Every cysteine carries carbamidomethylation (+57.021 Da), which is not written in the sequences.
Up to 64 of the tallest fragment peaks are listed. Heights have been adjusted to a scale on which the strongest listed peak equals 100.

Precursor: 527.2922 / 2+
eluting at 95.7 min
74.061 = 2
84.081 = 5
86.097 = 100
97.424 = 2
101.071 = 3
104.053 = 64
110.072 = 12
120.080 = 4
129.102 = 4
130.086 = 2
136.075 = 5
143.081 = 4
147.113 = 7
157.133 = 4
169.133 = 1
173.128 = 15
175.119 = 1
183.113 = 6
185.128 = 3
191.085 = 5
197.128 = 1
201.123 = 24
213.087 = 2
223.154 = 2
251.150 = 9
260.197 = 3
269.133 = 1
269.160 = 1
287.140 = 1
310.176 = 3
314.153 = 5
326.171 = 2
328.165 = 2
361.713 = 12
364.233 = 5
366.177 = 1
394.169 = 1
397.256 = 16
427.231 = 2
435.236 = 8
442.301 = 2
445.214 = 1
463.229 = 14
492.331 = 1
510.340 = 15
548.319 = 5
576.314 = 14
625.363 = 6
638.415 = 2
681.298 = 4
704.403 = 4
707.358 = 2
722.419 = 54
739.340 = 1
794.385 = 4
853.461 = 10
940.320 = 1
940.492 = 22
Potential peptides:
1. ISMPDLHLK 0.99
Modified residues: none
Chemical formula: C47H80N12O13S
Monoisotopic mass: 1052.5689 Da
Precursor mass error: +0.9 ppm
Explained intensity: 86%
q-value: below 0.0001
Protein: AHNAK nucleoprotein (Ahnak, E9Q616)
Neutral mass: 1052.570 Da
Order taken from the database: none
Assignments: imm(L/I) (86.10) | imm(M) (104.05) | y6 (722.42) | b2 (201.12) | y8 (940.49) | y3 (397.26) | y4 (510.34) | a2 (173.13) | int PDLHL (576.31) | int PDLH (463.23) | y6^2 (361.71) | imm(H) (110.07) | y7 (853.46) | int LH (251.15) | y1 (147.11) | y5 (625.36) | b2-H2O (183.11) | int LHL (364.23) | b3-H2O (314.15) | imm(K-NH3) (84.08) | y1-H2O (129.10) | b7 (794.39) | y6-H2O (704.40) | y2 (260.20) | y7^2 (427.23) | int LH-CO (223.15) | y1-NH3 (130.09) | int PDL (326.17) | int PD (213.09) | int DLH (366.18) | y4-H2O (492.33)

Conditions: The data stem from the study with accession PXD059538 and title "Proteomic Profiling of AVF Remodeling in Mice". Sample species: Mus musculus. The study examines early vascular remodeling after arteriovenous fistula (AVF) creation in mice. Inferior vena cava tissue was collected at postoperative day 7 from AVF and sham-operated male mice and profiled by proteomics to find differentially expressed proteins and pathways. Saline-perfused IVC tissue flash-frozen, lysed in RIPA buffer, homogenized on ice, enzymatically digested; LC-MS/MS on Q Exactive HF. Recorded for this sample: material: inferior vena cava tissue; time: postoperative day 7. Protein cleavage by trypsin. Acquisition instrument: Q Exactive HF.